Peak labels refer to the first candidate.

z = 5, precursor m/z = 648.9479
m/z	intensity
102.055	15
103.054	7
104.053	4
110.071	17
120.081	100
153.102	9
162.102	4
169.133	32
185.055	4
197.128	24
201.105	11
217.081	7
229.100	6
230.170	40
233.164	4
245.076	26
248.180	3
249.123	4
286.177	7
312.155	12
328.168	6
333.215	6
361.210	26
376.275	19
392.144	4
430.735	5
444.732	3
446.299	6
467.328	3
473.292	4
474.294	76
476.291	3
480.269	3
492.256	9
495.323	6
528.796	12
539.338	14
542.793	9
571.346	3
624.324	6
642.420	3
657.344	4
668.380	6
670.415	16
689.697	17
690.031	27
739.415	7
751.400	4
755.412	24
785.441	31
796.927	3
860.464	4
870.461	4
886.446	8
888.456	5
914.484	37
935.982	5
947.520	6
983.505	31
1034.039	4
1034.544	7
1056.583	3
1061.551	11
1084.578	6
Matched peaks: 376.275 = y1 +K(+229.16), 539.338 = y2 +Y, 668.380 = y3 +E, 755.412 = y4 +S, 886.446 = y5 +M, 983.505 = y6 +P, 492.256 = y6++, 739.415 = y8++ +K(+229.16)H, 796.927 = y9++ +D, 870.461 = y10++ +F, 935.982 = y11++ +M, 624.324 = y11+++, 657.344 = y12+++ +V, 1034.039 = y13++ +P, 689.697 = y13+++, 361.210 = b1 +(+229.16)-M, 474.294 = b2 +L, 571.346 = b3 +P, 670.415 = b4 +V, 785.441 = b5 +D, 914.484 = b6 +E, 1061.551 = b7 +F, 333.215 = a1, 446.299 = a2, 642.420 = a4, 169.133 = internal PV-CO, 197.128 = internal PV, 201.105 = internal PM-CO, 217.081 = internal SE, 229.100 = internal PM, 245.076 = internal DE, 312.155 = internal PVD, 328.168 = internal PVM, 392.144 = internal DEF, 467.328 = internal K(+229.16)H-CO, 473.292 = internal DK(+229.16), 495.323 = internal K(+229.16)H, 751.400 = internal MFDK(+229.16), 947.520 = internal PVMFDK(+229.16), 102.055 = immonium E, 104.053 = immonium M, 110.071 = immonium H, 120.081 = immonium F, 230.170 = tag ion, 690.031 = y13+++ M+1, 1034.544 = y13++ M+1
Proposed peptides:
* (+229.16)-MLPVDEFLPVMFDK(+229.16)HPMSEYK(+229.16) [0.99]
Modifications: a TMT 6/10/11-plex tag on the N-terminus, a TMT 6/10/11-plex tag on K14 and a TMT 6/10/11-plex tag on K21; Molecular formula: C142[13C]12H237N28[15N]3O38S3; Calculated mass: 3239.7042 Da; Mass error: -0.3 ppm; Matched intensity: 89%; Source protein: Procollagen galactosyltransferase 1 (Colgalt1, Q8K297); Residues: 513-533; Species: Mus musculus; Residues the ladder does not order: K14-H15

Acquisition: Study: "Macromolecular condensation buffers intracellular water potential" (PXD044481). Source species: Mus musculus. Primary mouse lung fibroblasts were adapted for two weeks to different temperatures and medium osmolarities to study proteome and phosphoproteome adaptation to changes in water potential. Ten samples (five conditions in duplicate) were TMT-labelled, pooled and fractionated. Digestion enzyme: trypsin. Instrument: Q Exactive (fragmentation by HCD).